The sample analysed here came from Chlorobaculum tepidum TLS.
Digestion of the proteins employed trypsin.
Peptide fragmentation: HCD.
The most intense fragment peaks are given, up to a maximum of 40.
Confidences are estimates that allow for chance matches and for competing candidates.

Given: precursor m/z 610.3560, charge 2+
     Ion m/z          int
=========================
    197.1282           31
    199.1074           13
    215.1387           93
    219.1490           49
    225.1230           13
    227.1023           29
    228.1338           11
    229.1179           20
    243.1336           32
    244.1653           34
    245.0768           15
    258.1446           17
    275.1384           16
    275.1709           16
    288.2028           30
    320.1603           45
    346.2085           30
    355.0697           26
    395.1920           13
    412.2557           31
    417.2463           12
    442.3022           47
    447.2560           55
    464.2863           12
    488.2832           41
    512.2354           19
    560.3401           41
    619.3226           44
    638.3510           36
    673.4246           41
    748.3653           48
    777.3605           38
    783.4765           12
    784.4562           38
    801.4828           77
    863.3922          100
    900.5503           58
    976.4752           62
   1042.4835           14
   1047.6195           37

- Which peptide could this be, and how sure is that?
  1. TAFVQLLTAQK, high, 99%

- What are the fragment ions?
  258.14: y2-17; 275.17: y2; 320.16: b3; 346.21: y3; 447.26: y4; 560.34: y5; 673.42: y6; 783.48: y7-18; 784.46: y7-17; 801.48: y7; 900.55: y8; 1047.62: y9
Probably mixed in: ELLDEMAELR, 2+, precursor 609.80. Ions: 243.13: b2; 288.20: y2; 417.25: y3; 488.28: y4; 619.32: y5; 748.37: y6; 863.39: y7; 976.48: y8